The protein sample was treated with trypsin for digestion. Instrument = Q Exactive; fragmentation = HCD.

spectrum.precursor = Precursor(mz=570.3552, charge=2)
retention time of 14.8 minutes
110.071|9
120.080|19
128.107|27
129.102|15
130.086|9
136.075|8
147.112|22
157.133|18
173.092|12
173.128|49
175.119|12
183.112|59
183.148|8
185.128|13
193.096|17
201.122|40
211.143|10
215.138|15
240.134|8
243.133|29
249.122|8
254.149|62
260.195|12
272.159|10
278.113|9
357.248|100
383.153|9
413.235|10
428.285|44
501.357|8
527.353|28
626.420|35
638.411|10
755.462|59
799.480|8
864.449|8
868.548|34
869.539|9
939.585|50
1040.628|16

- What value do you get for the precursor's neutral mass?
  1138.696 Da, found by subtracting 1.00728 from the m/z and multiplying the difference by 2.

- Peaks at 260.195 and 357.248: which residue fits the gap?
  It works out to 97.053, which fits proline (P) (residue mass 97.053).

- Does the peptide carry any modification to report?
  Yes, namely deamidation on Q5.

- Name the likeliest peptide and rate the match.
  1) VTALQ(+0.98)VVAPLK 99%

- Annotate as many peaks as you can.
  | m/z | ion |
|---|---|
| 129.102 | y1-H2O |
| 130.086 | y1-NH3 |
| 147.112 | y1 |
| 157.133 | internal-AL-CO |
| 173.092 | internal-TA |
| 173.128 | a2 |
| 183.112 | b2-H2O |
| 183.148 | internal-PL-CO |
| 185.128 | internal-AL |
| 201.122 | b2 |
| 211.143 | internal-PL |
| 215.138 | internal-LQ(+0.98)-CO |
| 243.133 | internal-LQ(+0.98) |
| 254.149 | b3-H2O |
| 260.195 | y2 |
| 272.159 | b3 |
| 357.248 | y3 |
| 413.235 | internal-ALQ(+0.98)V |
| 428.285 | y4 |
| 527.353 | y5 |
| 626.420 | y6 |
| 755.462 | y7 |
| 868.548 | y8 |
| 939.585 | y9 |
| 1040.628 | y10 |

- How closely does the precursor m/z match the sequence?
  Theoretical m/z = 570.3554, thus error = -0.3 ppm.